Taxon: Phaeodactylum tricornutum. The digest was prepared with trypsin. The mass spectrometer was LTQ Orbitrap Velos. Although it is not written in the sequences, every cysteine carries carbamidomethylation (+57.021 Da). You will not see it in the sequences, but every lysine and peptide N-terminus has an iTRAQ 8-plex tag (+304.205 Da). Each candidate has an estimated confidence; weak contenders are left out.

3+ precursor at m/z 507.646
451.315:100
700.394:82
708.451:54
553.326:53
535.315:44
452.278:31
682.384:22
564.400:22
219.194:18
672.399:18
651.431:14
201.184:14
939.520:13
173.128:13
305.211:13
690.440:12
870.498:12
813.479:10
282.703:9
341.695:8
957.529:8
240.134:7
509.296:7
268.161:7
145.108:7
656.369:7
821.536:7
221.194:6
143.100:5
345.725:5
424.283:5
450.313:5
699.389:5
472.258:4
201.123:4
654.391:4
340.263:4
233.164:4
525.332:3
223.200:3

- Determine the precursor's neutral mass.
  It is 1519.916 Da, since (m/z − 1.00728) × 3 gives that value.

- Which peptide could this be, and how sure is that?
    FTFLGSLK | confident, 99%

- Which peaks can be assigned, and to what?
  y1 451.315; y2 564.400; y2^2 282.703; y3 651.431; y4 708.451; y5 821.536; b1 452.278; b2 553.326; b3 700.394; b4 813.479; b5 870.498; b6 957.529; y4-H2O 690.440; y4-H2O^2 345.725; b2-H2O 535.315; b3-H2O 682.384; b6-H2O 939.520; a1 424.283; a2 525.332; a3 672.399; int(SL-CO) 173.128; int(SL) 201.123; tag ion 305.211

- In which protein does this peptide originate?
  SEC7 domain-containing protein (PTTT1_LOCUS9206, A0A8J9T0E8), residues 549 to 556.

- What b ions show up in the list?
  b1, b2, b3, b4, b5 and b6.